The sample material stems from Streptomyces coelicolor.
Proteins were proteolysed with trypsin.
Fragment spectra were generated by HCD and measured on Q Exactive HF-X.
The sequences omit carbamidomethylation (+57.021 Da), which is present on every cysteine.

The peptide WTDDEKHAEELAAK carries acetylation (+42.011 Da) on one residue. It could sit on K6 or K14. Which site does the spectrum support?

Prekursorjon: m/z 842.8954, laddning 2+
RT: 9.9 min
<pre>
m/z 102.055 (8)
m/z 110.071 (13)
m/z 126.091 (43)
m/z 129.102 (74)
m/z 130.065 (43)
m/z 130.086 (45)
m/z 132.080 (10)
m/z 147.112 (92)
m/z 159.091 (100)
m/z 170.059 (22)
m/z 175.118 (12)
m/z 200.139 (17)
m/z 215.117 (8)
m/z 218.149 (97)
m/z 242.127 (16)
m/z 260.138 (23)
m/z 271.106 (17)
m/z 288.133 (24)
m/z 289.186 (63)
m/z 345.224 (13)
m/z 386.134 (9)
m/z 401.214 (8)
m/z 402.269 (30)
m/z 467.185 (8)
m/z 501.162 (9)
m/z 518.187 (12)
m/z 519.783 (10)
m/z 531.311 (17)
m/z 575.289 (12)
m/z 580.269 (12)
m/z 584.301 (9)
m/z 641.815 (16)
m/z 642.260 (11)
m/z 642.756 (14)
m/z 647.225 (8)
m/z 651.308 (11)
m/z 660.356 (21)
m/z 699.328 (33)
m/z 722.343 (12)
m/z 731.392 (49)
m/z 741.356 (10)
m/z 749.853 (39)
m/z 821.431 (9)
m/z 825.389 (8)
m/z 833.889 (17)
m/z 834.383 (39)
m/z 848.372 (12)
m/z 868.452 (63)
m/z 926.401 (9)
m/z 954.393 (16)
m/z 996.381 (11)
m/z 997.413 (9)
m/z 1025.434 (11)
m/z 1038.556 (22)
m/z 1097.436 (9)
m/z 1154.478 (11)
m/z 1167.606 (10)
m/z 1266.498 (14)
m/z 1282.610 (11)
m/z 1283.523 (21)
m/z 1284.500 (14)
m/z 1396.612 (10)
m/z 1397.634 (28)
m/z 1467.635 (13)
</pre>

It is K6, and not K14, that fits y1 at 147.112, y2 at 218.149 and y8 at 868.452. The modification lies on K6, hence WTDDEK(ac)HAEELAAK.

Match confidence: 99%
Peak identities: 102.055 immonium E; 110.071 immonium H; 126.091 immonium K(ac)-NH3; 129.102 y1-H2O; 130.086 y1-NH3; 147.112 y1; 159.091 immonium W; 200.139 y2-H2O; 218.149 y2; 260.138 a2; 288.133 b2; 289.186 y3; 402.269 y4; 467.185 int. HAEE; 518.187 b4; 519.783 y9^2; 531.311 y5; 584.301 y10^2; 641.815 y11^2; 642.260 b10^2; 642.756 b10^2+i; 647.225 b5; 660.356 y6; 699.328 y12^2; 731.392 y7; 749.853 y13^2; 833.889 precursor-H2O^2; 834.383 precursor-NH3^2; 868.452 y8; 926.401 a7; 954.393 b7; 1025.434 b8; 1038.556 y9; 1154.478 b9; 1167.606 y10; 1266.498 b10-NH3; 1283.523 b10; 1396.612 b11; 1467.635 b12